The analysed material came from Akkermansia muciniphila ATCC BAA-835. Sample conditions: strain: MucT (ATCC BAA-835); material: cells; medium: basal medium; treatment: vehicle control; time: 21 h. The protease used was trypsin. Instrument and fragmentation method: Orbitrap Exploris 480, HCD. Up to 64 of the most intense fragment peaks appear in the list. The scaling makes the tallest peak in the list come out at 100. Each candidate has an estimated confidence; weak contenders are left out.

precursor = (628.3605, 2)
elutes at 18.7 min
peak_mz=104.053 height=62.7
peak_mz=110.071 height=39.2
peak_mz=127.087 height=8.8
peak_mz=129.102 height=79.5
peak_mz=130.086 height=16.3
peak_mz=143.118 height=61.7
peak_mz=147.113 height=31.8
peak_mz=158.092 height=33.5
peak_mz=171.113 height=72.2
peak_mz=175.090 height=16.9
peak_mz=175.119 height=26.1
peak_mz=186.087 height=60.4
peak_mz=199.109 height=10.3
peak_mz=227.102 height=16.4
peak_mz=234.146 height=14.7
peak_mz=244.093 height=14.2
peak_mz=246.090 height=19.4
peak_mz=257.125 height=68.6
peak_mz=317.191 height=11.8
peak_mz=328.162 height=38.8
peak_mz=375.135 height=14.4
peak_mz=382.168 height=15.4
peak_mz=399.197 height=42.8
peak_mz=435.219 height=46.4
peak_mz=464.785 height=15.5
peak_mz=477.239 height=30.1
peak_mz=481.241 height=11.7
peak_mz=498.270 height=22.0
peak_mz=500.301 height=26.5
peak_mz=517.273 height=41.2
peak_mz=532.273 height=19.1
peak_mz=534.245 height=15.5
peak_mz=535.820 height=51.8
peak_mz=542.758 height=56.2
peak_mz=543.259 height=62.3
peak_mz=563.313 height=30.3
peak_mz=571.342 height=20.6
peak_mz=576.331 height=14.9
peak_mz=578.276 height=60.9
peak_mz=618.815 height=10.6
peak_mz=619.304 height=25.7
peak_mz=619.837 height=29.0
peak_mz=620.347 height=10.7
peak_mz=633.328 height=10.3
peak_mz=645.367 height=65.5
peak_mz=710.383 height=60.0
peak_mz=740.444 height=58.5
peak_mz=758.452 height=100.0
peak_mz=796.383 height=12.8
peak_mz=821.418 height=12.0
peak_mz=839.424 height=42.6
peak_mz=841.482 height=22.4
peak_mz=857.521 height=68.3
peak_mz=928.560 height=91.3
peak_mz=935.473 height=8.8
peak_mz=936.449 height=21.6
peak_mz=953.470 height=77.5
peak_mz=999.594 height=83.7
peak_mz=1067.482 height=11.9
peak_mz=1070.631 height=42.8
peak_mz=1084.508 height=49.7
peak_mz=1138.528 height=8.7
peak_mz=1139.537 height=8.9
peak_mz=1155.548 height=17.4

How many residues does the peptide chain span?
The peptide has 13 residues.

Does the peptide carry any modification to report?
No, there is none to report.

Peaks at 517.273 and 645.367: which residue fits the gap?
The gap is 128.094, which matches lysine (K), residue mass 128.095.

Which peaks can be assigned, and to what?
175.119 y(1); 317.191 y(3); 517.273 y(5); 645.367 y(6); 758.452 y(7); 857.521 y(8); 928.560 y(9); 464.785 y(9)(2+); 999.594 y(10); 500.301 y(10)(2+); 1070.631 y(11); 535.820 y(11)(2+); 571.342 y(12)(2+); 186.087 b(2); 257.125 b(3); 328.162 b(4); 399.197 b(5); 498.270 b(6); 740.444 y(7)-18; 382.168 b(5)-17; 481.241 b(6)-17; 158.092 a(2); 143.118 int(AV-28); 171.113 int(AV)

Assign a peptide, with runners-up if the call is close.
NAAAAVLKAEAAR
Conf.: 99%

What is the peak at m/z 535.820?
The m/z 535.820 peak is y(11)(2+), meaning the last 11 residues (AAAVLKAEAAR), charge 2+.

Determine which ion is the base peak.
Identity of m/z 758.452: y(7) - the last 7 residues (LKAEAAR), charge 1+.